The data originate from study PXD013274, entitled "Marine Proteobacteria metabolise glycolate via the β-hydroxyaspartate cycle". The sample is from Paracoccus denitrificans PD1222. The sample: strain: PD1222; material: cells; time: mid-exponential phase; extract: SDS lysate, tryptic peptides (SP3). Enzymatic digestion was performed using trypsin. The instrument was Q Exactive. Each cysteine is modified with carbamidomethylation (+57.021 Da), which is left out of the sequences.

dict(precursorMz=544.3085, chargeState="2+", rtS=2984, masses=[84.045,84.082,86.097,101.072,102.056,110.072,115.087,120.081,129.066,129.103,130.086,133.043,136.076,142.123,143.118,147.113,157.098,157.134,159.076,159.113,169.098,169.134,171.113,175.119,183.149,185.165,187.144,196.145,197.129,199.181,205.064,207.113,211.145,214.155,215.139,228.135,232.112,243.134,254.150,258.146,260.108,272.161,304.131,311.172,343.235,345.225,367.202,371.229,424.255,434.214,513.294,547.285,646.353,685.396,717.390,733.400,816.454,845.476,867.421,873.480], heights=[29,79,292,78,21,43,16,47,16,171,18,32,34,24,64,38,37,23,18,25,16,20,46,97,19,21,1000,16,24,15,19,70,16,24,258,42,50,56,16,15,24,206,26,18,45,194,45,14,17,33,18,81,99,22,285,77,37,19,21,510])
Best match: TIGVAVSDGLR
Conf.: high
PTMs: none; Taxon: Paracoccus denitrificans; Observed mass: 1086.602 Da
Assigned peaks: {"86.097": "imm L/I", "129.103": "GV-28 internal", "143.118": "IG-28 internal", "157.098": "GV internal", "171.113": "IG internal", "175.119": "y1", "187.144": "a2", "197.129": "b2-18", "215.139": "b2", "228.135": "GVA internal", "254.150": "b3-18", "258.146": "AVS internal", "272.161": "b3", "343.235": "a4", "345.225": "y3", "371.229": "b4", "424.255": "b5-18", "547.285": "y5", "646.353": "y6", "717.390": "y7", "816.454": "y8", "873.480": "y9"}